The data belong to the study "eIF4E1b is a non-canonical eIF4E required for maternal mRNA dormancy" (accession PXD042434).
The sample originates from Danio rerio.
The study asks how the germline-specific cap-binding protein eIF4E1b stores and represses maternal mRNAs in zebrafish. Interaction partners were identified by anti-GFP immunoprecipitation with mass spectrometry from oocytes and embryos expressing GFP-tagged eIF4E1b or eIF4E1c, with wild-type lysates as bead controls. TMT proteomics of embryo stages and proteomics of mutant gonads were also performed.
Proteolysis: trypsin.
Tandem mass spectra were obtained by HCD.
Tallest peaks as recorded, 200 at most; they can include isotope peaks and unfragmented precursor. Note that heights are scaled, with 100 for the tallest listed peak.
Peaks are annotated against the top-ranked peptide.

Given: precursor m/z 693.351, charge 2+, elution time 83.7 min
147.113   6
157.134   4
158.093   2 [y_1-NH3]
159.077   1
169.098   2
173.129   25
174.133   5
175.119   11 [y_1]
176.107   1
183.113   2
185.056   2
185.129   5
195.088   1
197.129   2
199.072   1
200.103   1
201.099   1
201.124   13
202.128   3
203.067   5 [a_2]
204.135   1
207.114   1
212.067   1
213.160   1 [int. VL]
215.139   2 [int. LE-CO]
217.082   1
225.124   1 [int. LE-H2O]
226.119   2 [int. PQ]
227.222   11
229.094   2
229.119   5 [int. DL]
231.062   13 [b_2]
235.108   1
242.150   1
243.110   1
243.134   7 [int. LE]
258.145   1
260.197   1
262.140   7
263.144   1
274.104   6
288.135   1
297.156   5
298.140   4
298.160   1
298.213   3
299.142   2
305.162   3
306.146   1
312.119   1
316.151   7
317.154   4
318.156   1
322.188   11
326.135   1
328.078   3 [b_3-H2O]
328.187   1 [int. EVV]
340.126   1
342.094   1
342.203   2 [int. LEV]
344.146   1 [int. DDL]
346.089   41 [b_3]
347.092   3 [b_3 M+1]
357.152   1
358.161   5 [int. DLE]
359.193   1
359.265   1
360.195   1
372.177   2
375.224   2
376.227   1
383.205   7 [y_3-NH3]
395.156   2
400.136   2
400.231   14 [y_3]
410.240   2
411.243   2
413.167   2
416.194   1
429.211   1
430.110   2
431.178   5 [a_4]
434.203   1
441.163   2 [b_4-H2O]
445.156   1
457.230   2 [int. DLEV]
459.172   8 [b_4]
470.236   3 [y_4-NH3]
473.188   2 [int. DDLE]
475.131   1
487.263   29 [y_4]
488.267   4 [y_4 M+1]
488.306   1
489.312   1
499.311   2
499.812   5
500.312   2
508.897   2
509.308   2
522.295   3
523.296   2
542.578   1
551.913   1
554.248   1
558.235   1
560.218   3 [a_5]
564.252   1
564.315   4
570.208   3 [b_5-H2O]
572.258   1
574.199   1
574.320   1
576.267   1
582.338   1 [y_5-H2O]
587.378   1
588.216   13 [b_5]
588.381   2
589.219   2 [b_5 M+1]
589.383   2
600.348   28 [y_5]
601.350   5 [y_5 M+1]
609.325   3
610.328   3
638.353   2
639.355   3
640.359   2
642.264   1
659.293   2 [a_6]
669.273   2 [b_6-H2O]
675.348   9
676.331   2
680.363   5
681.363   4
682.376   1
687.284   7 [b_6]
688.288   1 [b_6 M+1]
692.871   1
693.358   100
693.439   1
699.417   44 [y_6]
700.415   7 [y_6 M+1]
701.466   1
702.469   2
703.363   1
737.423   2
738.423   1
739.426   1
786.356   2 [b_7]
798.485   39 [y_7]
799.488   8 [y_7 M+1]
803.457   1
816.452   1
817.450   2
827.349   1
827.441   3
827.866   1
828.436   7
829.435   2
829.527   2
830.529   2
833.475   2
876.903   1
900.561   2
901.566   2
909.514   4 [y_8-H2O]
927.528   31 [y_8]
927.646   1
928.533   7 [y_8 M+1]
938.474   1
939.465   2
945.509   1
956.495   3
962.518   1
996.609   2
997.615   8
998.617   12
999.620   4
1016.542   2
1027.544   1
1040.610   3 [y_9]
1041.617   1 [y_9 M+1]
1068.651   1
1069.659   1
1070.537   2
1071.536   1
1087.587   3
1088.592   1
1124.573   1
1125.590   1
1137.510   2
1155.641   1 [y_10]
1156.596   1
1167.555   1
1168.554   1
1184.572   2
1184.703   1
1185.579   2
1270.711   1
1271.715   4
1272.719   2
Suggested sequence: DDDLEVVLSPQR
Confidence in the match: near certain, 99%
PTMs: none
Chemical formula: C58H96N16O23
Monoisotopic mass: 1384.6834 Da
Observed mass: 1384.687 Da
Residues the ladder does not order: P10-Q11
Likely co-fragmented peptide: ISDAPAQIVEVLK (2+), giving 147.113 y_1 | 201.124 b_2 | 260.197 y_2 | 316.151 b_3 | 359.265 y_3 | 488.306 y_4 | 587.378 y_5 | 996.609 y_9